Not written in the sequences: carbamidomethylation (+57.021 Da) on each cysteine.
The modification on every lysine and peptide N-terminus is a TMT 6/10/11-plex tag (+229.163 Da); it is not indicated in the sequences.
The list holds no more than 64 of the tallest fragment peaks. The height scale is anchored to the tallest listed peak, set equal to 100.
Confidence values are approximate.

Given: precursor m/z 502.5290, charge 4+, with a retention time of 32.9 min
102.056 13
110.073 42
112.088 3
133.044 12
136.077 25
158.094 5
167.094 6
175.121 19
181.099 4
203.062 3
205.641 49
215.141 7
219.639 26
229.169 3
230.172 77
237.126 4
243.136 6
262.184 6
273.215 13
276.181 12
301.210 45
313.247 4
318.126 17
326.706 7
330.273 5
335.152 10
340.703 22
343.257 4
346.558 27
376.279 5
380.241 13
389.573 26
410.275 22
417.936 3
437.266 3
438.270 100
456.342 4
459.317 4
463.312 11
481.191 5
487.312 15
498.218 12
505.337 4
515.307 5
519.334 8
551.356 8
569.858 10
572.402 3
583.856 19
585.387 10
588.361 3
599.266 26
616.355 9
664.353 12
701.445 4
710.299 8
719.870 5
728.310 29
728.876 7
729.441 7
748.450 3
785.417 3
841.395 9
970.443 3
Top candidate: AHLEKEIETYCR
How sure: very high, 99%
Modifications: only the fixed ones | Chemical formula: C82[13C]8H145N21[15N]2O26S | Calculated mass: 2006.0661 Da | Error: +10.3 ppm | Share of listed intensity explained: 80% | Backbone bonds with an ion: 11 of 11 | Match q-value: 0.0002 | Precursor neutral mass: 2006.087 Da
Assigned peaks:
102.056 13 imm E
110.073 42 imm H
112.088 3 imm R-NH3
133.044 12 imm C(cam)
136.077 25 imm Y
158.094 5 y1-NH3
167.094 6 ?
175.121 19 y1
181.099 4 ?
203.062 3 ?
205.641 49 ?
215.141 7 int LE-CO
219.639 26 b2++
229.169 3 ?
230.172 77 intact tag
237.126 4 ?
243.136 6 int LE
262.184 6 ?
273.215 13 a1
276.181 12 b3++
301.210 45 b1
313.247 4 ?
318.126 17 y2-NH3
326.706 7 ?
330.273 5 ?
335.152 10 y2
340.703 22 b4++
343.257 4 ?
346.558 27 b5+++
376.279 5 ?
380.241 13 ?
389.573 26 b6+++
410.275 22 a2
417.936 3 ?
437.266 3 ?
438.270 100 b2
456.342 4 ?
459.317 4 int EK-CO
463.312 11 ?
481.191 5 y3-NH3
487.312 15 int EK
498.218 12 y3
505.337 4 ?
515.307 5 ?
519.334 8 b5++
551.356 8 b3
569.858 10 ?
572.402 3 ?
583.856 19 b6++
585.387 10 ?
588.361 3 ?
599.266 26 y4
616.355 9 int EKE
664.353 12 y8++
701.445 4 ?
710.299 8 y5-H2O
719.870 5 y9-H2O++
728.310 29 y5
728.876 7 y9++
729.441 7 int LEKE
748.450 3 ?
785.417 3 y10++
841.395 9 y6
970.443 3 y7

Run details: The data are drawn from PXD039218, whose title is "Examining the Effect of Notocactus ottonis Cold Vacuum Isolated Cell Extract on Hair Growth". The sample: organism: Mus musculus; material: skin; treatment: vehicle (propylene glycol, ethanol, water); time: 1 week; fraction: 4. Proteins were cut into peptides with trypsin. Spectra from Q Exactive, fragmentation method HCD.